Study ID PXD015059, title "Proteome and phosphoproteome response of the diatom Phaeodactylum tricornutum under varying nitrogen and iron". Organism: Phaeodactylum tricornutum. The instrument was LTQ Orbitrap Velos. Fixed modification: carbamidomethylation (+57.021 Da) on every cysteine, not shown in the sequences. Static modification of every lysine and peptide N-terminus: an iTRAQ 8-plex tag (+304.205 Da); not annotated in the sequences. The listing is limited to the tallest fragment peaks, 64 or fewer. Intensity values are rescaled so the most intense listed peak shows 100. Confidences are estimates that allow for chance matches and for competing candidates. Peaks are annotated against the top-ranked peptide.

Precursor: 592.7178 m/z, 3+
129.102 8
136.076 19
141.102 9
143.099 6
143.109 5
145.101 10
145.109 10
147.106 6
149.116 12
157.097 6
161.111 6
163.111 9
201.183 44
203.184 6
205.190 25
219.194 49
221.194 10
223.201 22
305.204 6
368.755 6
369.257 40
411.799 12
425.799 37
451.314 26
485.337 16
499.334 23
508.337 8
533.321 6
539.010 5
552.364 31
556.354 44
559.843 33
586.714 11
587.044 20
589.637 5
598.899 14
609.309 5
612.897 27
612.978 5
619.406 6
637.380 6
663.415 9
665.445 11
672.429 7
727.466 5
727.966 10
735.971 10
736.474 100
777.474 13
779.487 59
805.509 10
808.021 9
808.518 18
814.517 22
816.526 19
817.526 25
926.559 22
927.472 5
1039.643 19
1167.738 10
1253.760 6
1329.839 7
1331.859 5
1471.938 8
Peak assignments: 451.314 (y1) | 552.364 (y2) | 665.445 (y3) | 779.487 (y4) | 926.559 (y5) | 1039.643 (y6) | 369.257 (b1 2+) | 425.799 (b2 2+) | 499.334 (b3 2+) | 556.354 (b4 2+) | 612.897 (b5 2+) | 663.415 (b6 2+) | 586.714 (parent-H2O 3+) | 587.044 (parent-NH3 3+)
Leading candidate: KLFNLTK
Est. probability: 99%
Alternatives: none
Mods: only the fixed ones | Mass error: -6.8 ppm | Explained intensity: 36% | Precursor neutral mass: 1775.132 Da